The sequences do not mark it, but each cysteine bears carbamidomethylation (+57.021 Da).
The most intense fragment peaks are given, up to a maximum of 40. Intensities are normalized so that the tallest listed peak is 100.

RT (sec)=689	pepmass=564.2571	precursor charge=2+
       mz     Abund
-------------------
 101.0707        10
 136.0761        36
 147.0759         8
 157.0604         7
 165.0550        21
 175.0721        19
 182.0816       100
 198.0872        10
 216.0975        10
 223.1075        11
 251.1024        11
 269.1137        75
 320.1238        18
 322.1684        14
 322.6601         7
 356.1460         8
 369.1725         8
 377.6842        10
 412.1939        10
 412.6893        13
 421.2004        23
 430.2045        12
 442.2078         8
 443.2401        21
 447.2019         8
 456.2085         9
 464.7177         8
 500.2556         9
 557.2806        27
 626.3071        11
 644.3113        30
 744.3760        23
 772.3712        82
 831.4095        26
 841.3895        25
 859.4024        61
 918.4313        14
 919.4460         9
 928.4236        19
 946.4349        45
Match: GRTQGGSQSSY 0.99
Elemental formula: C44H70N16O19
Theoretical neutral mass: 1126.5003 Da
Share of listed intensity explained: 84%
Cleavages seen: 7 of 10
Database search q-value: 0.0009
Source protein: Semenogelin-2 (SEMG2, Q02383)
Position in protein: 184-194
Organism: Homo sapiens
Order not shown by the fragments: G1-Q4
Peak assignments:
* 182.0816 = y1
* 772.3712 = b8
* 269.1137 = y2
* 859.4024 = b9
* 946.4349 = b10
* 136.0761 = imm. Y
* 644.3113 = b7
* 557.2806 = b6
* 831.4095 = a9
* 841.3895 = b9-H2O
* 421.2004 = b9-H2O++
* 744.3760 = a8
* 443.2401 = b4
* 928.4236 = b10-H2O
* 175.0721 = internal SS
* 430.2045 = b9++
* 626.3071 = b7-H2O
* 251.1024 = y2-H2O
* 377.6842 = b8-H2O++
* 216.0975 = internal SQ
* 101.0707 = imm. Q
* 198.0872 = internal SQ-H2O
* 500.2556 = b5
* 464.7177 = b10-H2O++
* 147.0759 = internal SS-CO
* 356.1460 = y3
* 322.6601 = b7++
* 157.0604 = internal SS-H2O

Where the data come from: The sample originates from Homo sapiens. The sample: material: sperm; extract: acid-extracted protamines, gel bands of protamine 1 and 2. The digesting enzyme was trypsin. Instrument: Orbitrap Fusion Lumos.